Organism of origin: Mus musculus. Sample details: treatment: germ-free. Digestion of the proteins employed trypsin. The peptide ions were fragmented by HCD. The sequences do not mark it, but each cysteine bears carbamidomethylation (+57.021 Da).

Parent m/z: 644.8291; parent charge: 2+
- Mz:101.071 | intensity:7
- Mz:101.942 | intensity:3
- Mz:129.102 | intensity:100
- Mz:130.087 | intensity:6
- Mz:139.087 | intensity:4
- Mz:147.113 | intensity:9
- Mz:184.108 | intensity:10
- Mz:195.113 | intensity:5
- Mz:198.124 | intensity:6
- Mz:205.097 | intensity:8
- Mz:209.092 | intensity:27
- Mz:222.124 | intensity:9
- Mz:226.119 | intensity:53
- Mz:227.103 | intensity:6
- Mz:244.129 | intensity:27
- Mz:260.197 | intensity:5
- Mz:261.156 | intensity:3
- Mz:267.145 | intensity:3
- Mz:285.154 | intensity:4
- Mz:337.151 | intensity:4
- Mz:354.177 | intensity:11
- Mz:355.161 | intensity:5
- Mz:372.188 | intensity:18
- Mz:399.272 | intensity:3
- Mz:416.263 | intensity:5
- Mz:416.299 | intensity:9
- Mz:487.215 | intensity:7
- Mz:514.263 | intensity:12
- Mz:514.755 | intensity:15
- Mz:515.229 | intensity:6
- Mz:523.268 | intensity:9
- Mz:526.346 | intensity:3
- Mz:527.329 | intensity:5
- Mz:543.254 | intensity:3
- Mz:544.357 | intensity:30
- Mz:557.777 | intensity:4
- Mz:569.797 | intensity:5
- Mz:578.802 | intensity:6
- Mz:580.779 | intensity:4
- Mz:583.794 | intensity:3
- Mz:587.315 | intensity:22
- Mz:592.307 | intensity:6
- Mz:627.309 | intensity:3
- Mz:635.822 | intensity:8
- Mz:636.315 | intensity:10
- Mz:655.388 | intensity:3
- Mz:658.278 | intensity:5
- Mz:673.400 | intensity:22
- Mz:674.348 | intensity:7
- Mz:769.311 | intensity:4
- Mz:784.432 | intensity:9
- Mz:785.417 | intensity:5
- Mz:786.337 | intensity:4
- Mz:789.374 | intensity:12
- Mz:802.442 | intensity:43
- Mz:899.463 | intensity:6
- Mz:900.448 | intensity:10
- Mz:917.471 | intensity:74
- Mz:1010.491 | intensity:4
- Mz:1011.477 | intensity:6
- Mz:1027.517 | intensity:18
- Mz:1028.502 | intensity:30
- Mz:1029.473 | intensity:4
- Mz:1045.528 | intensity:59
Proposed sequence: DKQDEEQRLK
Confidence: near certain
Precursor error: +1.4 ppm
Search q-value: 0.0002
From protein: Calreticulin (Calr, P14211)
Taxon: Mus musculus
Measured neutral mass: 1287.644 Da
Order not fixed by the main ion series: none
Assignments:
- Mz:101.071 | intensity:7 | label:immonium Q
- Mz:101.942 | intensity:3 | label:unassigned
- Mz:129.102 | intensity:100 | label:y1-H2O
- Mz:130.087 | intensity:6 | label:y1-NH3
- Mz:139.087 | intensity:4 | label:unassigned
- Mz:147.113 | intensity:9 | label:y1
- Mz:184.108 | intensity:10 | label:unassigned
- Mz:195.113 | intensity:5 | label:unassigned
- Mz:198.124 | intensity:6 | label:unassigned
- Mz:205.097 | intensity:8 | label:unassigned
- Mz:209.092 | intensity:27 | label:unassigned
- Mz:222.124 | intensity:9 | label:unassigned
- Mz:226.119 | intensity:53 | label:b2-H2O
- Mz:227.103 | intensity:6 | label:b2-NH3
- Mz:244.129 | intensity:27 | label:b2
- Mz:260.197 | intensity:5 | label:y2
- Mz:261.156 | intensity:3 | label:unassigned
- Mz:267.145 | intensity:3 | label:unassigned
- Mz:285.154 | intensity:4 | label:unassigned
- Mz:337.151 | intensity:4 | label:unassigned
- Mz:354.177 | intensity:11 | label:b3-H2O
- Mz:355.161 | intensity:5 | label:b3-NH3
- Mz:372.188 | intensity:18 | label:b3
- Mz:399.272 | intensity:3 | label:y3-NH3
- Mz:416.263 | intensity:5 | label:unassigned
- Mz:416.299 | intensity:9 | label:y3
- Mz:487.215 | intensity:7 | label:b4
- Mz:514.263 | intensity:12 | label:y8-H2O(2+)
- Mz:514.755 | intensity:15 | label:y8-NH3(2+)
- Mz:515.229 | intensity:6 | label:b8(2+)
- Mz:523.268 | intensity:9 | label:y8(2+)
- Mz:526.346 | intensity:3 | label:y4-H2O
- Mz:527.329 | intensity:5 | label:y4-NH3
- Mz:543.254 | intensity:3 | label:internal-EEQR
- Mz:544.357 | intensity:30 | label:y4
- Mz:557.777 | intensity:4 | label:unassigned
- Mz:569.797 | intensity:5 | label:unassigned
- Mz:578.802 | intensity:6 | label:y9-NH3(2+)
- Mz:580.779 | intensity:4 | label:unassigned
- Mz:583.794 | intensity:3 | label:unassigned
- Mz:587.315 | intensity:22 | label:y9(2+)
- Mz:592.307 | intensity:6 | label:unassigned
- Mz:627.309 | intensity:3 | label:unassigned
- Mz:635.822 | intensity:8 | label:p-H2O(2+)
- Mz:636.315 | intensity:10 | label:p-NH3(2+)
- Mz:655.388 | intensity:3 | label:y5-H2O
- Mz:658.278 | intensity:5 | label:unassigned
- Mz:673.400 | intensity:22 | label:y5
- Mz:674.348 | intensity:7 | label:unassigned
- Mz:769.311 | intensity:4 | label:unassigned
- Mz:784.432 | intensity:9 | label:y6-H2O
- Mz:785.417 | intensity:5 | label:y6-NH3
- Mz:786.337 | intensity:4 | label:unassigned
- Mz:789.374 | intensity:12 | label:unassigned
- Mz:802.442 | intensity:43 | label:y6
- Mz:899.463 | intensity:6 | label:y7-H2O
- Mz:900.448 | intensity:10 | label:y7-NH3
- Mz:917.471 | intensity:74 | label:y7
- Mz:1010.491 | intensity:4 | label:unassigned
- Mz:1011.477 | intensity:6 | label:unassigned
- Mz:1027.517 | intensity:18 | label:y8-H2O
- Mz:1028.502 | intensity:30 | label:y8-NH3
- Mz:1029.473 | intensity:4 | label:unassigned
- Mz:1045.528 | intensity:59 | label:y8